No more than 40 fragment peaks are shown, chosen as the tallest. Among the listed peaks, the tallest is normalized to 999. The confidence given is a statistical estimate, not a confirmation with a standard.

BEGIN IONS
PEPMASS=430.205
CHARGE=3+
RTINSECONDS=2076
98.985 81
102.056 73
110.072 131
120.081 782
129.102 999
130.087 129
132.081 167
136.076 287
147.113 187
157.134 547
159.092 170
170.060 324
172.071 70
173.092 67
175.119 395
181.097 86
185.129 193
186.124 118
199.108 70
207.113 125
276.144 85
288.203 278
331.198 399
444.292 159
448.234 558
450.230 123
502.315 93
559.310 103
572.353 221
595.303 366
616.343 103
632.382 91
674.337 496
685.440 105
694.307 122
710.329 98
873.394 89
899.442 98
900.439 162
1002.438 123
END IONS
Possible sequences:
* TGKEYDFC[+57.0215]IR (prob. 99%)
Modifications: carbamidomethylation on C8
Molecular formula: C56H85N15O18S
Calculated mass: 1287.5918 Da
Bond coverage: 7 of 9
Source protein: Myomesin-3 (Myom3, A2ABU4)
Species: Mus musculus
Peak assignments:
y_1 175.119
y_2 288.203
y_3 448.234
y_4 595.303
y_5 710.329
y_6 873.394
y_7 1002.438
b_6 694.307
immonium E 102.056
immonium F 120.081
immonium Y 136.076

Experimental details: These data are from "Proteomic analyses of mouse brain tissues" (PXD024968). The material is from Mus musculus. Enzyme: trypsin. Acquired on Q Exactive HF with HCD.